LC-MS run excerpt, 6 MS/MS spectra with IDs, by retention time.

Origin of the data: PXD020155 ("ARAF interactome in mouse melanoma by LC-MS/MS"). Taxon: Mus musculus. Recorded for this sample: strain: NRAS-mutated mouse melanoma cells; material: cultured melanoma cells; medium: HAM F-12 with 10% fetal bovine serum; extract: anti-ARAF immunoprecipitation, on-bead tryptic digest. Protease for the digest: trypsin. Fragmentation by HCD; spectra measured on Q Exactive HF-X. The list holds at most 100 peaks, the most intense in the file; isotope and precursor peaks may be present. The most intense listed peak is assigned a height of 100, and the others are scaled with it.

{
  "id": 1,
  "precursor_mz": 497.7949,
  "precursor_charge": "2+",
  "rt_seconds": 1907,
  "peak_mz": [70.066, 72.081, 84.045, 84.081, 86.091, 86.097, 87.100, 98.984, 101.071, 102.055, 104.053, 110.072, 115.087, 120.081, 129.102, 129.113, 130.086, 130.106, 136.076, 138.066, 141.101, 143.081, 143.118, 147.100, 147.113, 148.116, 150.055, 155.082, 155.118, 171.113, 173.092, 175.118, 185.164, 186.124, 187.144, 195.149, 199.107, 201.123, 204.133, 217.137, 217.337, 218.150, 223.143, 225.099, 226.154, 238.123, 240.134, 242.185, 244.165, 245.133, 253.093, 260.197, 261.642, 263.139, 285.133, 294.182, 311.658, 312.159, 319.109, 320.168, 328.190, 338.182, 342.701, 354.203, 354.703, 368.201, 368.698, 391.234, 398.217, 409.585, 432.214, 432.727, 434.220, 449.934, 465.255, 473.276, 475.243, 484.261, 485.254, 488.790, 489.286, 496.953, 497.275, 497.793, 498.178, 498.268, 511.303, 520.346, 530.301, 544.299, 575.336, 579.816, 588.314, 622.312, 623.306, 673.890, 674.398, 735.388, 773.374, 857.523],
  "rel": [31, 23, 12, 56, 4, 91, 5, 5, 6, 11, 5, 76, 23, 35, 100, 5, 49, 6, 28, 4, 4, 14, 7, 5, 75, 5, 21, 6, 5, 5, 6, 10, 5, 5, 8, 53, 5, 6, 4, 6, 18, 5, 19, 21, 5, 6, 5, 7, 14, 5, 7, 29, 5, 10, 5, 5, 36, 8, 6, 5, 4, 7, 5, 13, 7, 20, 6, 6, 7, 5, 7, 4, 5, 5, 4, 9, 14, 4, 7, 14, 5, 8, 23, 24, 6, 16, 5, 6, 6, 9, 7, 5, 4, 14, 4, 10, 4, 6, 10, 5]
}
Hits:
#1 HSIHFIIK	almost certain
Calculated monoisotopic mass: 993.5760 Da; Intensity explained: 54%
Matched peaks: y1 at 147.113, y2 at 260.197, y4 at 520.346, y7 at 857.523, b2 at 225.099, b3 at 338.182, b4 at 475.243, b4++ at 238.123, b5 at 622.312, b5++ at 311.658, b6 at 735.388, b6++ at 368.201, y1-H2O at 129.102, y1-NH3 at 130.086, y2-H2O at 242.185, b3-H2O at 320.168, precursor-H2O++ at 488.790, precursor-NH3++ at 489.286, precursor++ at 497.793, internal IHF at 398.217, internal SIHF at 485.254, internal IHFI at 511.303, imm K-NH3 at 84.081, imm L/I at 86.097, imm H at 110.072, imm F at 120.081, imm L/I M+1 at 87.100, y1-H2O M+1 at 130.106, y1 M+1 at 148.116, b5++ M+1 at 312.159

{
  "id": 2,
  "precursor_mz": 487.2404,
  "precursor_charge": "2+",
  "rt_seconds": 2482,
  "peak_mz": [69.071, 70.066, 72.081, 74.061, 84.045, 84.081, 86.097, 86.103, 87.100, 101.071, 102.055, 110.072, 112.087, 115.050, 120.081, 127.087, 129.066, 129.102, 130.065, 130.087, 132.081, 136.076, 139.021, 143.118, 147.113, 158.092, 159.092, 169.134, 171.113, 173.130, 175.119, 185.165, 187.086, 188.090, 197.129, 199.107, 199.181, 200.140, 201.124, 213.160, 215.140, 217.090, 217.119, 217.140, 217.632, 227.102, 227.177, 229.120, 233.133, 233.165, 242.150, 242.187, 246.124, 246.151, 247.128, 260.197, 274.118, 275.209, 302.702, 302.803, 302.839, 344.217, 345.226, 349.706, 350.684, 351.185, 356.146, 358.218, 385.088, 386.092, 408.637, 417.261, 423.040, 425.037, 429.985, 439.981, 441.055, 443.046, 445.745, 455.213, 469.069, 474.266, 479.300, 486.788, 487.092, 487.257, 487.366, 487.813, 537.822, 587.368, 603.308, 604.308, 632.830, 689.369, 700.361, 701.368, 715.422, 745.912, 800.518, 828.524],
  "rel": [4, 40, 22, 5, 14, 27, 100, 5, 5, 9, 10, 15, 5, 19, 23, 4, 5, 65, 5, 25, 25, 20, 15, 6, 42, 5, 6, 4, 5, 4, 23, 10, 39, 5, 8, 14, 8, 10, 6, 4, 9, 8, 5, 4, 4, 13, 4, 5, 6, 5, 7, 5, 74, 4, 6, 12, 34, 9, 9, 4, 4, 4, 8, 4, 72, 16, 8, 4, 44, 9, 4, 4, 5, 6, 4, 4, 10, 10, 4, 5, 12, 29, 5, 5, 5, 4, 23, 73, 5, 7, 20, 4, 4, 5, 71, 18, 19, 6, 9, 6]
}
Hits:
#1 SWPEEVAR	almost certain
Calculated monoisotopic mass: 972.4665 Da; Intensity explained: 34%
Matched peaks: y1 at 175.119, y3 at 345.226, y4 at 474.266, y5 at 603.308, y6 at 700.361, y6++ at 350.684, b2 at 274.118, y1-NH3 at 158.092, a2 at 246.124, internal PEE at 356.146, internal PEEV at 455.213, imm P at 70.066, imm V at 72.081, imm E-H2O at 84.045, imm E at 102.055, imm R-NH3 at 112.087, imm W at 159.092, a2 M+1 at 247.128, y6++ M+1 at 351.185, y5 M+1 at 604.308, y6 M+1 at 701.368

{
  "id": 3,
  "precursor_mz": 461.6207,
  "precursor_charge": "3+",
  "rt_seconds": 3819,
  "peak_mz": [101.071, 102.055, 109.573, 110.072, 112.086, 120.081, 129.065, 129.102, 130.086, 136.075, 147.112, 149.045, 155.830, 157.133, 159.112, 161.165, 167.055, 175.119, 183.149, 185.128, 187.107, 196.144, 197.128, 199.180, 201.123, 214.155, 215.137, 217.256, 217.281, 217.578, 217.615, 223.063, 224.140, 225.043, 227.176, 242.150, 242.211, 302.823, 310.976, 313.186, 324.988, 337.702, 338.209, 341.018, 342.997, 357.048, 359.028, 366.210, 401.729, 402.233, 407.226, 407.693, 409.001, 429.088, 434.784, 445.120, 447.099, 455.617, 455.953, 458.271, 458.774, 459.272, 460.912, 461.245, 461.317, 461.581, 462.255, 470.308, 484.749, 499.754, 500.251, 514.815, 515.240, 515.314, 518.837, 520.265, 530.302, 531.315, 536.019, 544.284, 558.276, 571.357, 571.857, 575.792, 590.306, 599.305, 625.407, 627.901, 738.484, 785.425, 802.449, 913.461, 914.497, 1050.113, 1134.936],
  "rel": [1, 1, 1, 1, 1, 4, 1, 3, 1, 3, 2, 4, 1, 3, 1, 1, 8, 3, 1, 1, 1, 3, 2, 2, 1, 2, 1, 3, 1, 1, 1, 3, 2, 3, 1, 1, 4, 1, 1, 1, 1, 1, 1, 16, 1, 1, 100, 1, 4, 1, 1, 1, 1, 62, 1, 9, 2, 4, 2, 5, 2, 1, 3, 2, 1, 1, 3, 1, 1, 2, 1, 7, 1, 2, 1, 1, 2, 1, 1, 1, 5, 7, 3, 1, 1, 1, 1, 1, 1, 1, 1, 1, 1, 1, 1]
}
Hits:
#1 QLLLIAGLTRER	highly likely
Calculated monoisotopic mass: 1381.8405 Da; Intensity explained: 15%
Matched peaks: y1 at 175.119, y5++ at 337.702, y6++ at 366.210, y7 at 802.449, y7++ at 401.729, y8++ at 458.271, y9++ at 514.815, y10++ at 571.357, y11++ at 627.901, b2 at 242.150, y4-NH3 at 544.284, y7-NH3 at 785.425, b2-H2O at 224.140, b3-NH3 at 338.209, a1 at 101.071, a2 at 214.155, precursor-H2O+++ at 455.617, imm E at 102.055, imm R-NH3 at 112.086, y7++ M+1 at 402.233, precursor-H2O+++ M+1 at 455.953, y8++ M+1 at 458.774, y8++ M+2 at 459.272, y9++ M+1 at 515.314, y10++ M+1 at 571.857

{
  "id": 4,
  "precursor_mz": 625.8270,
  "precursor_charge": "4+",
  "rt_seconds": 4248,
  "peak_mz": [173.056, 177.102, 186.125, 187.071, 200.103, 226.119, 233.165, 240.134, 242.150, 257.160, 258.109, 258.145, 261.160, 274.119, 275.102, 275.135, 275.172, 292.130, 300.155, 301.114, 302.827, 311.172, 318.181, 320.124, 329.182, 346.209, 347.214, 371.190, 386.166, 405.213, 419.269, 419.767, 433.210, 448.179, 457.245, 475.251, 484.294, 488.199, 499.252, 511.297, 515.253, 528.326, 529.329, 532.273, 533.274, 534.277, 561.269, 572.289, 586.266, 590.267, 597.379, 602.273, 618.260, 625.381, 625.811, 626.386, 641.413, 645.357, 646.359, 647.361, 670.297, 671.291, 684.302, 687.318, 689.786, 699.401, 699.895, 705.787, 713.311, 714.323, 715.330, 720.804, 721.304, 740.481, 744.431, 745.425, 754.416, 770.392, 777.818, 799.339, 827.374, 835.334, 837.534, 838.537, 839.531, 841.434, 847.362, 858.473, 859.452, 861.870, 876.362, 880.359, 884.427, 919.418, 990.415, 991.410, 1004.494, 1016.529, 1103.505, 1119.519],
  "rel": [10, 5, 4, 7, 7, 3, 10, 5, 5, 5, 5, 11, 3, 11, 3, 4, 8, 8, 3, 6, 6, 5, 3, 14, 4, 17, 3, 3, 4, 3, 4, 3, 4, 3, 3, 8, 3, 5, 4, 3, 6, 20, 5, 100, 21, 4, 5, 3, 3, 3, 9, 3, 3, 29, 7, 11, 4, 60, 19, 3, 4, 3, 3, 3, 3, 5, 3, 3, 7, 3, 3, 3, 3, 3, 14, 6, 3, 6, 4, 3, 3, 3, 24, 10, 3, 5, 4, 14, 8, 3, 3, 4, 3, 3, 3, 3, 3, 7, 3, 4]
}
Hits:
#1 DEKDPQYNLFGQDLPVIPQRK	highly likely
Calculated monoisotopic mass: 2499.2758 Da; Intensity explained: 14%
Matched peaks: y4 at 528.326, y5 at 641.413, y6 at 740.481, y7 at 837.534, y7++ at 419.269, y12++ at 699.401, b4 at 488.199, b6 at 713.311, b7 at 876.362, b8 at 990.415, b9 at 1103.505, y4-NH3 at 511.297, y7++ M+1 at 419.767, y4 M+1 at 529.329, y7 M+1 at 838.537, b8 M+1 at 991.410

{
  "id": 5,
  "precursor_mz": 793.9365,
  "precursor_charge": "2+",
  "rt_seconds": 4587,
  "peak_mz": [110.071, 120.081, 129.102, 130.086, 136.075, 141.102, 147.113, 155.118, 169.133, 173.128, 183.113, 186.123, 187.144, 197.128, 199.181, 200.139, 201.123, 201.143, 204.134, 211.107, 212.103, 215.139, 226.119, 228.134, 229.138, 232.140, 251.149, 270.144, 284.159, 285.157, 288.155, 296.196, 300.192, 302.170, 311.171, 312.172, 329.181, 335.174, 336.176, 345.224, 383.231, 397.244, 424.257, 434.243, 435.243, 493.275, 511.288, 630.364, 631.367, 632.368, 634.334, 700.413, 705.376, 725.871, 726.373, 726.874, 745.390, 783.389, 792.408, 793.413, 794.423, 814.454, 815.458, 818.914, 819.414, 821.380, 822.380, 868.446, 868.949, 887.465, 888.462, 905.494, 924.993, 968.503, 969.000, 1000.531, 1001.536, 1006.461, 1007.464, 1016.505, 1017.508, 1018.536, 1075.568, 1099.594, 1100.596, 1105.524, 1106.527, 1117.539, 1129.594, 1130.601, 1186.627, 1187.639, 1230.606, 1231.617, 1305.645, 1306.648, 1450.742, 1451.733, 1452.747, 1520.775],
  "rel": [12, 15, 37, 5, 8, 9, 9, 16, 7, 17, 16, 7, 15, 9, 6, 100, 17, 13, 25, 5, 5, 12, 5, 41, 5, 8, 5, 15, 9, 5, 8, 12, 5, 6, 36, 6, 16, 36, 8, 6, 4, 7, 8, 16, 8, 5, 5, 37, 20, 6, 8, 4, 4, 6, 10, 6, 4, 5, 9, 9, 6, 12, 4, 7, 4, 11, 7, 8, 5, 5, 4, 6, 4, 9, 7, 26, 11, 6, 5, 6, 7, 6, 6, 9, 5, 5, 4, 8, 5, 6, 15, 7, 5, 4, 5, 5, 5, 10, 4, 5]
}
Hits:
#1 SLSLSVWNQQVLGR	almost certain
Calculated monoisotopic mass: 1585.8576 Da; Intensity explained: 18%
Matched peaks: y2 at 232.140, y3 at 345.224, y6 at 700.413, y7 at 814.454, y8 at 1000.531, y9 at 1099.594, y10 at 1186.627, b2 at 201.123, b3 at 288.155, b8 at 887.465, b2-H2O at 183.113, b3-H2O at 270.144, b4-H2O at 383.231, a2 at 173.128, y7 M+1 at 815.458, b8 M+1 at 888.462, y8 M+1 at 1001.536, y9 M+1 at 1100.596, y10 M+1 at 1187.639
Looks chimeric with: NITLSLVANPSHLEAADPVVMGK, 3+, precursor 792.76. Ions: y1 at 147.113, y2 at 204.134, b2 at 228.134, b3 at 329.181, y3 at 335.174, y4 at 434.243, y6 at 630.364, y7 at 745.390, y10 at 1016.505, y11 at 1129.594, y14 at 1450.742

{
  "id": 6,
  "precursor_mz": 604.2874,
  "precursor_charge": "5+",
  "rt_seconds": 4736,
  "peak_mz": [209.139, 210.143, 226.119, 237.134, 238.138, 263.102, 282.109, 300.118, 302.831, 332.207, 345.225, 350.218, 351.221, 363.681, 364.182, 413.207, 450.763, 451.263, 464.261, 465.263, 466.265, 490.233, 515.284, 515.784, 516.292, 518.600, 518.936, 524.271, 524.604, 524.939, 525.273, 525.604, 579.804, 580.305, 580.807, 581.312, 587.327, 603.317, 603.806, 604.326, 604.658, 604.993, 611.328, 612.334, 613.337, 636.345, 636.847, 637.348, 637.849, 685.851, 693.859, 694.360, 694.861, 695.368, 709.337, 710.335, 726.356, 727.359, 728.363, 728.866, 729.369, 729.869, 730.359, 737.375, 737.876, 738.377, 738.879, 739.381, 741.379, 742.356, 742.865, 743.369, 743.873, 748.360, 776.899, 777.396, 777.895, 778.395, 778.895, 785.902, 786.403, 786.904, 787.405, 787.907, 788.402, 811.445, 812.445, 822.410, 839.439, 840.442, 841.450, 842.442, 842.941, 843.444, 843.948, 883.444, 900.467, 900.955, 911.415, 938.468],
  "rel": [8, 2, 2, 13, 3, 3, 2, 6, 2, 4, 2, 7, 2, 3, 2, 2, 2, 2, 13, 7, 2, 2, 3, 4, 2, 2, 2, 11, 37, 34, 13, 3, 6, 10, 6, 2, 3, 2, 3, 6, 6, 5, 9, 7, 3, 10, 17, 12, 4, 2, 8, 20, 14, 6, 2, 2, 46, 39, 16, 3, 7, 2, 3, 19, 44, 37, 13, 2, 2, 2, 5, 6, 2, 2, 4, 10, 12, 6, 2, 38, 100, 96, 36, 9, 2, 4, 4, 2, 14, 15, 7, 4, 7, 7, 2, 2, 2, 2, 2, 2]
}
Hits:
#1 SRSGVSSSYVEEMYFAWLENPQSVHK	highly likely
Calculated monoisotopic mass: 3016.4025 Da; Intensity explained: 1%
Matched peaks: y8 at 938.468, y10+++ at 413.207, b8 at 748.360, b9 at 911.415
Looks chimeric with: HVINFDLPSDIEEYVHRIGR, 4+, precursor 603.06. Ions: b2 at 237.134, y3 at 345.225, b3 at 350.218, b4 at 464.261, b5 at 611.328, b6 at 726.356, b7 at 839.439